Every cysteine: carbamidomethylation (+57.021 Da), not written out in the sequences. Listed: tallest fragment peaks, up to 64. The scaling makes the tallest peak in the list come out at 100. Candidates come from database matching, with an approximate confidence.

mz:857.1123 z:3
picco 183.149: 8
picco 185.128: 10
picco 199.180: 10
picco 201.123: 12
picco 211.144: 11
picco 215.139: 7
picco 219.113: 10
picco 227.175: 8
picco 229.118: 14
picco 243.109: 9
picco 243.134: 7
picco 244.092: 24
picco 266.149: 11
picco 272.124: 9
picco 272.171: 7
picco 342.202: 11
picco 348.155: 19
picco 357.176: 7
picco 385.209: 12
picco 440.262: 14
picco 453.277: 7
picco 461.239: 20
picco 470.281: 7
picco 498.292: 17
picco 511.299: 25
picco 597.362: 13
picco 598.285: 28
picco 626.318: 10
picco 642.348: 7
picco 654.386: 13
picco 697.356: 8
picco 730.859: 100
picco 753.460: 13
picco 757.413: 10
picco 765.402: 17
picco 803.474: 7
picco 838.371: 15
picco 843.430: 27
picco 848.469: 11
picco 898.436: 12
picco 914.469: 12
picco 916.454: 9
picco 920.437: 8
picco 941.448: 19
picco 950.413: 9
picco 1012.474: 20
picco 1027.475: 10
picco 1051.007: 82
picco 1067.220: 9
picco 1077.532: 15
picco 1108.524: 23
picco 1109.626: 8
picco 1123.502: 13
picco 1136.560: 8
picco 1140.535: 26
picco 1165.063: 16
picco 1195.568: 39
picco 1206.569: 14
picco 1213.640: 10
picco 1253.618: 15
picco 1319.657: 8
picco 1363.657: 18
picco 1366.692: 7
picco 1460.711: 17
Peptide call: GVDLLVGVLDQPPAPAESNADAPAPR (confidence 99%)
Chemical formula: C112H181N31O38
Precursor error: -1.3 ppm
Share of listed intensity explained: 39%
Bonds covered: 15 of 25
Measured neutral mass: 2568.315 Da
Order not shown by the fragments: G1-D3, V8-Q11, P13-A14, P15-A16, S18-N19, P23-A24, P25-R26
Fragment ions: 266.149 (int. PPA); 272.124 (b3); 272.171 (y2); 342.202 (int. DLL); 357.176 (int. LDQ); 385.209 (b4); 440.262 (y4); 498.292 (b5); 511.299 (y5); 597.362 (b6); 598.285 (y12++); 626.318 (y6); 654.386 (b7); 697.356 (y7); 730.859 (y15++); 898.436 (y9); 1027.475 (y10); 1109.626 (b11); 1195.568 (y12); 1363.657 (y14); 1460.711 (y15)

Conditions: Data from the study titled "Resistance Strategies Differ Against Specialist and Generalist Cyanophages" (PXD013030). Sample details: organism: Synechococcus; treatment: uninfected. Proteins were cut into peptides with trypsin. The peptide ions were fragmented by HCD; the mass spectrometer was Q Exactive.